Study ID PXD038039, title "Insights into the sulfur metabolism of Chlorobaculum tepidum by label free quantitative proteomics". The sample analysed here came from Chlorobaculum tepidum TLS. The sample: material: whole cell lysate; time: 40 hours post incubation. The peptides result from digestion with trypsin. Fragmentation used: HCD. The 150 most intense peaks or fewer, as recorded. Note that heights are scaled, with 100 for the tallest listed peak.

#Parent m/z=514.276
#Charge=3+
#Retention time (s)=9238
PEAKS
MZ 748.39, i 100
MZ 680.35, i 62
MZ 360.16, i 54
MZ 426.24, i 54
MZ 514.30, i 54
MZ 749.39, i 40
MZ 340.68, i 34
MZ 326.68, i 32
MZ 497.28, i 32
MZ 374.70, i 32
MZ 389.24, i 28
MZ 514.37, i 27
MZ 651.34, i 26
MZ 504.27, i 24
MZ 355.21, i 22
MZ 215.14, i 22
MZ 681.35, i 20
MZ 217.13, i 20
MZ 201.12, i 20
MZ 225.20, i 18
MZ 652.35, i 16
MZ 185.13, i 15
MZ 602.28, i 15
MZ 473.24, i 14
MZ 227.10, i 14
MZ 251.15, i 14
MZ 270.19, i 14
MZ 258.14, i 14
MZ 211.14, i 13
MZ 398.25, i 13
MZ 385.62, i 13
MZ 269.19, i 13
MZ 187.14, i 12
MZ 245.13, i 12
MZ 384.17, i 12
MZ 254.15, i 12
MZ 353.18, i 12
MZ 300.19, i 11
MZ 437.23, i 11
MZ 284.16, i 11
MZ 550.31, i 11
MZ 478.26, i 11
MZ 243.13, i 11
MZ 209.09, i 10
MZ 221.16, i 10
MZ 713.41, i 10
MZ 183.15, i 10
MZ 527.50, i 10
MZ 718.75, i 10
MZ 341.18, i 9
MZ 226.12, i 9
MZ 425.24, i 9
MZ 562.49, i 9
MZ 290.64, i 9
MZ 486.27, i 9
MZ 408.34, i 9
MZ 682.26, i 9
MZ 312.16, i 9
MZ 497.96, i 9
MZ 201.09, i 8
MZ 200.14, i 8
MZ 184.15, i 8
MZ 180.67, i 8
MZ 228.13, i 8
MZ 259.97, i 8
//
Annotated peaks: 389.24 is y3 +LEK; 504.27 is y4 +D; 651.34 is y5 +F; 748.39 is y6 +P; 374.70 is y6++; 680.35 is b5; 340.68 is b5++; 258.14 is y2-H2O; 226.12 is b2-H2O; 227.10 is b2-NH3; 437.23 is b7-NH3++; 360.16 is int PFD; 473.24 is int IPFD; 550.31 is int WLHI; 602.28 is int PFDLE; 341.18 is b5++ isotope; 681.35 is b5 isotope; 749.39 is y6 isotope
Possible identities:
* DKWLHIPFDLEK	very strong, 99%
Monoisotopic mass: 1539.8086 Da
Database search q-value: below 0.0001
Protein: Putative arsenical pump-driving ATPase (CT1945, Q46366)
Location: 381-392
Neutral mass: 1539.806 Da